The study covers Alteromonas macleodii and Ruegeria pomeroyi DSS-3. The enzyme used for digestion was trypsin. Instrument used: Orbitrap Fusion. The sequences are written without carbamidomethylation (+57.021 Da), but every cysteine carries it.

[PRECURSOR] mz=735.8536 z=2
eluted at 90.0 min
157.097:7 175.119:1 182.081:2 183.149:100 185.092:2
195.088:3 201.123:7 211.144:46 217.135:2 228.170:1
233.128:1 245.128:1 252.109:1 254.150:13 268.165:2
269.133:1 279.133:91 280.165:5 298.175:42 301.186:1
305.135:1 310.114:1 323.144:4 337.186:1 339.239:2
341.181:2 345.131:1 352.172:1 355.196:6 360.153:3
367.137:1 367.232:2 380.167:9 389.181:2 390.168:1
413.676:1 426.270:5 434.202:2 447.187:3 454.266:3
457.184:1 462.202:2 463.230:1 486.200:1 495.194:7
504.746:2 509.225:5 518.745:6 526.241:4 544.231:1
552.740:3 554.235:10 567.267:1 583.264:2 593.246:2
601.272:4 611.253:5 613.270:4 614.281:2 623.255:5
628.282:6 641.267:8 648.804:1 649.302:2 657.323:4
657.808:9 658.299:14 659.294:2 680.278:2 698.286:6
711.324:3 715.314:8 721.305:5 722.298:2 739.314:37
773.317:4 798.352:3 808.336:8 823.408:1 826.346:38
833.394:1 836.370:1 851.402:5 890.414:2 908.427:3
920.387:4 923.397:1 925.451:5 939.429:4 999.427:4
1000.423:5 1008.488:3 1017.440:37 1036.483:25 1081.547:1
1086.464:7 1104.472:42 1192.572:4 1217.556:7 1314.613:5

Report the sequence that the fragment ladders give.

The precursor at m/z 735.8536, charge 2+, has a neutral mass of 1469.693 Da.

y series, C-terminal residue first, counted from water plus a proton (19.018):
y1 182.081: +163.063 = Y
y2 279.133: +97.052 = P
y? 601.272: +322.139 = an unread stretch
y? 658.299: +57.027 = G
y? 773.317: +115.018 = D
y? 920.387: +147.070 = F
y? 1017.440: +97.053 = P
y? 1104.472: +87.032 = S
y? 1217.556: +113.084 = L/I
y? 1314.613: +97.057 = P
Final y -> MH+: 156.09 = a gap consistent with R, or G + V

Beginning at a proton (1.007), read the b ions from the N-terminus:
b? 157.097: +156.090 = a gap consistent with R, or G + V
b? 254.150: +97.053 = P
b? 367.232: +113.082 = L/I
b? 454.266: +87.034 = S
b? 1192.572: +738.306 = an unread stretch
What remains between the final b ion and the whole peptide (MH+, less water)? 260.12 = a gap consistent with L/I + M(+15.99), or P + Y

Combined: [156.090]PLSPFDG[322.139]PY. These steps give only the mass of each gap. L stands for leucine or isoleucine, which have the same mass.

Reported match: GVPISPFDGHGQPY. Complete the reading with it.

156.090: GV, 156.090 by calculation
322.139: HGQ, 322.139 by calculation
Peptide mass: 1469.694 Da (calculated).

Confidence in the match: very high, 98%
Ion assignments: b2 (157.10), y1 (182.08), internal GHG (252.11), b3 (254.15), y2 (279.13), internal PIS-H2O (280.17), internal PIS (298.18), internal DGH (310.11), internal HGQ (323.14), a4 (339.24), internal PFD (360.15), internal DGHG (367.14), b4 (367.23), internal GHGQ (380.17), y3-H2O (389.18), y3-NH3 (390.17), a5 (426.27), y4-NH3 (447.19), b5 (454.27), internal FDGH (457.18), y9^2 (509.23), y10-NH3^2 (544.23), y10^2 (552.74), internal PFDGH (554.24), y5 (601.27), internal PFDGHG (611.25), y6-NH3 (641.27), y12-H2O^2 (648.80), internal PISPFD (657.32), y12^2 (657.81), y6 (658.30), y7 (773.32), y8 (920.39), y9-H2O (999.43), y9-NH3 (1000.42), y9 (1017.44), y10-H2O (1086.46), y10 (1104.47), b12 (1192.57), y11 (1217.56), y12 (1314.61)